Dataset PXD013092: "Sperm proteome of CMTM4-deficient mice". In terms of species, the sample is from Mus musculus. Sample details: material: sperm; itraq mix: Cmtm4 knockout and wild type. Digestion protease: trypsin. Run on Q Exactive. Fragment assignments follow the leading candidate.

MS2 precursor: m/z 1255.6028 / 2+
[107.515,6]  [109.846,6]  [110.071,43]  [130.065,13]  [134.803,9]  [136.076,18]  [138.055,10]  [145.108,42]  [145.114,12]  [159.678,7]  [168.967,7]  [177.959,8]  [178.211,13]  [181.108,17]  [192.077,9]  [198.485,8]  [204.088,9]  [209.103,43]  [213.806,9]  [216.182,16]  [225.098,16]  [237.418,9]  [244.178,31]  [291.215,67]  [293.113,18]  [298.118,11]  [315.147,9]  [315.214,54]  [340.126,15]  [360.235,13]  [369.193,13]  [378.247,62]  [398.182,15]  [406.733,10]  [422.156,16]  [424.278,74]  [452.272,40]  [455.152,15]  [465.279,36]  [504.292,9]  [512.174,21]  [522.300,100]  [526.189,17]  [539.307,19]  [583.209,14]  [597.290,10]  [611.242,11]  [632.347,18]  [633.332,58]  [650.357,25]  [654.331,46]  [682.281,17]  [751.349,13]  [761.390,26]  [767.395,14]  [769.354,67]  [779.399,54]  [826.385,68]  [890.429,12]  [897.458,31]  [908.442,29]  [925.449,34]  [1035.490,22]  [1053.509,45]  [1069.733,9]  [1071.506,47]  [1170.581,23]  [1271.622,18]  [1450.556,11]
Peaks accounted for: y1 +K[+144.1021] 291.215 | y2 +S 378.247 | y3 +S 465.279 | y4 +G 522.300 | y5 +Q 650.357 | y6 +E 779.399 | y7 +E 908.442 | y8 +Y 1071.506 | y9 +V 1170.581 | y10 +T 1271.622 | b1 +[+144.1021]-V 244.178 | b2 +A 315.214 | b3 +H 452.272 | b4 +S 539.307 | b5 +D 654.331 | b6 +D 769.354 | b7 +G 826.385 | b8 +V 925.449 | b9 +Q 1053.509 | y2-H2O 360.235 | y4-H2O 504.292 | y5-H2O 632.347 | y5-NH3 633.332 | y6-H2O 761.390 | y7-H2O 890.429 | b6-H2O 751.349 | b9-H2O 1035.490 | a1 216.182 | a3 424.278 | a8 897.458 | internal AH-CO 181.108 | internal AH 209.103 | internal HS 225.098 | internal YE 293.113 | internal QW 315.147 | internal HSD 340.126 | internal YEE 422.156 | internal HSDD 455.152 | immonium H 110.071 | immonium Y 136.076 | cleaved tag 145.108
Hits:
- [+144.1021]-VAHSDDGVQWTVYEEQGSSK[+144.1021] (confidence 0.99)
PTMs: an iTRAQ 4-plex tag on the N-terminus and an iTRAQ 4-plex tag on K20 | Elemental formula: C103[13C]6H164N28[15N]2O38 | Explained intensity: 82% | From protein: Lactadherin (Mfge8, P21956) | Residues whose order the peaks leave open: none